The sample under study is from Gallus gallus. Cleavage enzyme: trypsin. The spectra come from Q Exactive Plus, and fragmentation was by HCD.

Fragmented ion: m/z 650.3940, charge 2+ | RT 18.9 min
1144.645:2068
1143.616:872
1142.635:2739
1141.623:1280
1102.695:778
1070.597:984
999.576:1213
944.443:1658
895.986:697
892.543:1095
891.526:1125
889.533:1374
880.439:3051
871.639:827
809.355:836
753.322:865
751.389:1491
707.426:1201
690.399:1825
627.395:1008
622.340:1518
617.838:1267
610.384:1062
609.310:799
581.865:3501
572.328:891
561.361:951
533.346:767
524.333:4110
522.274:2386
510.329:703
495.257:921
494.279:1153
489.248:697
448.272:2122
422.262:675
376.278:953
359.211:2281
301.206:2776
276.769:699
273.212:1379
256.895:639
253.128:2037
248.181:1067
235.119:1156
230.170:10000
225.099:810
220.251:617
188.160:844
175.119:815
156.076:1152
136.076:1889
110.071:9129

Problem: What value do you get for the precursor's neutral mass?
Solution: The calculation (m/z − 1.00728) × 2 returns 1298.773 Da.

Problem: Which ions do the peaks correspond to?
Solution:
y1+	156.076
y2+	253.128
y3+	610.384
y6+	999.576
b1+	301.206
b2+	448.272
b3+	561.361
b4+	690.399
b5++	524.333
y2-H2O+	235.119
a1+	273.212
imm(H)	110.071
cleaved tag	230.170

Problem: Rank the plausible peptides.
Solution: [TMT6plex]-AFLEK[TMT6plex]PH - 98%

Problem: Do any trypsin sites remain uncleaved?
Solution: It has none.

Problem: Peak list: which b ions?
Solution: b1, b2, b3, b4 and b5.

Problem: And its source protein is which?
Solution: Low molecular weight phosphotyrosine protein phosphatase (ACP1, Q5ZKG5), residues 152 to 158.

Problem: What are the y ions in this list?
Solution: y1, y2, y3 and y6.